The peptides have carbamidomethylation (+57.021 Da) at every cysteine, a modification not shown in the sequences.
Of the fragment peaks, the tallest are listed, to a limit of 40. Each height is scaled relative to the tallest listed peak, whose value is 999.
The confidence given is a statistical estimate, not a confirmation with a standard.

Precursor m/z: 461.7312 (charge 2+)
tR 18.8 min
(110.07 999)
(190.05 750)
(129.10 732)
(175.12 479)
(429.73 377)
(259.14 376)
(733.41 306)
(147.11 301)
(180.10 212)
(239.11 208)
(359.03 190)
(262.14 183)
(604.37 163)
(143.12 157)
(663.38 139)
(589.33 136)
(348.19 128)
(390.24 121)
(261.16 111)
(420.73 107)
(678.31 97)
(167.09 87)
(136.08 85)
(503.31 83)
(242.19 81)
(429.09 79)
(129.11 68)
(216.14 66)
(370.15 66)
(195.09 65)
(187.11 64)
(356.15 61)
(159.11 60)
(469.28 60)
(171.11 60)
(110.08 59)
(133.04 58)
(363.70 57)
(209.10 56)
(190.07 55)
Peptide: [Acetyl]-M[Oxidation]ETLKDK
Estimated probability: 0.99
Monoisotopic mass: 921.4477 Da
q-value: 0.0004
Fragment ions:
m/z 190.05: b1
m/z 129.10: y1-18
m/z 429.73: p-64(2+)
m/z 733.41: y6
m/z 147.11: y1
m/z 262.14: y2
m/z 604.37: y5
m/z 390.24: y3
m/z 503.31: y4
m/z 356.15: b3-64

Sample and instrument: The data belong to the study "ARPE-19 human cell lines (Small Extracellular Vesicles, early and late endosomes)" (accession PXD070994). The sample was taken from Homo sapiens. Experimental condition: strain: ARPE-19; material: small extracellular vesicles. Enzyme used for proteolysis: trypsin. The data come from Q Exactive HF.